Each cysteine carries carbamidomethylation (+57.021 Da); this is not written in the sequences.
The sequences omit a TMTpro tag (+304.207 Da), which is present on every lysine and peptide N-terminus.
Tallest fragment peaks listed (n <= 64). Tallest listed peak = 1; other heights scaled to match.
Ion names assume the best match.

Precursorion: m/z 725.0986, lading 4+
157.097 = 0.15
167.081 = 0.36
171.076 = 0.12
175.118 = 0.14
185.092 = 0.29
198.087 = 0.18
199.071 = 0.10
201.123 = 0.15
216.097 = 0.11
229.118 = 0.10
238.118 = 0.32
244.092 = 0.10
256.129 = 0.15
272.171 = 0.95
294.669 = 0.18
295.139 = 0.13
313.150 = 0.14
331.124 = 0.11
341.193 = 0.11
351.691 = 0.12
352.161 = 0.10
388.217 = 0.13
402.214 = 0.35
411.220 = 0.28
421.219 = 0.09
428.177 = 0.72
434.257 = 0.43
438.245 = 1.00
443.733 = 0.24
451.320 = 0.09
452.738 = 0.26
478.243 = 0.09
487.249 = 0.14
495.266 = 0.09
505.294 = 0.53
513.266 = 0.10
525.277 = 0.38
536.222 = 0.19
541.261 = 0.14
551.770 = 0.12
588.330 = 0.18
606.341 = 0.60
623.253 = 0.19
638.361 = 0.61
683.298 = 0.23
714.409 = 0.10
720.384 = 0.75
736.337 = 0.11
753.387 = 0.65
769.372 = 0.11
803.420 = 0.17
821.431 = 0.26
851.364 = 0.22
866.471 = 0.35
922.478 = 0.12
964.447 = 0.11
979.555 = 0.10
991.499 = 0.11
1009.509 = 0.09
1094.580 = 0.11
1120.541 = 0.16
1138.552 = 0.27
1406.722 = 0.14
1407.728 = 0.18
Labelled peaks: {"y(4)-H3PO4": 438.245, "y(2)": 272.171, "b(4)": 720.384, "int(PSQD)": 428.177, "y(7)-H3PO4": 753.387, "y(6)-H3PO4": 638.361, "b(3)": 606.341, "b(2)": 505.294, "b(1)": 434.257, "y(5)-H3PO4": 525.277, "int(PS-H2O)": 167.081, "y(8)-H3PO4": 866.471, "int(PSA-H2O)": 238.118, "int(PS)": 185.092, "b(8)": 1138.552, "b(5)": 821.431, "y(7)": 851.364, "y(5)": 623.253, "y(4)": 536.222, "y(13)-H3PO4 iso1": 1407.728, "int(TN-H2O)": 198.087, "b(3)-H2O": 588.330, "b(5)-H2O": 803.420, "b(8)-H2O": 1120.541, "int(PS-CO)": 157.097, "int(LS)": 201.123, "int(PSA)": 256.129, "int(PSQ)": 313.150, "y(13)-H3PO4": 1406.722, "y(1)": 175.118, "int(PSQDL)": 541.261, "int(PSQ-H2O)": 295.139, "b(6)": 922.478, "y(6)": 736.337, "int(SQD)": 331.124, "y(8)": 964.447, "y(10)-H3PO4": 1094.580, "int(TN)": 216.097, "b(7)-H2O": 991.499, "y(3)-H3PO4": 341.193, "y(9)-H3PO4": 979.555, "int(DL)": 229.118, "int(QD)": 244.092, "b(7)": 1009.509}
Candidate peptides:
1) EATNTTSEPSAPSQDLLDLSPS(+79.97)PR - 0.99
Modifications: phosphorylation on S22 | Chemical formula: C112[13C]7H195N30[15N]2O49P | Explained intensity: 80% | Cleavages seen: 15 of 23 | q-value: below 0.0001 | From protein: TOM1-like protein 1 (TOM1L1, O75674) | Protein's organism: Homo sapiens | Measured neutral mass: 2896.365 Da

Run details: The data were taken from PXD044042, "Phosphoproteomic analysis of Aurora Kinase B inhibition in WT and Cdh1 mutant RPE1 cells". Species of origin: Homo sapiens. The enzyme used for digestion was trypsin. Spectra were acquired by HCD fragmentation; the instrument was Orbitrap Eclipse.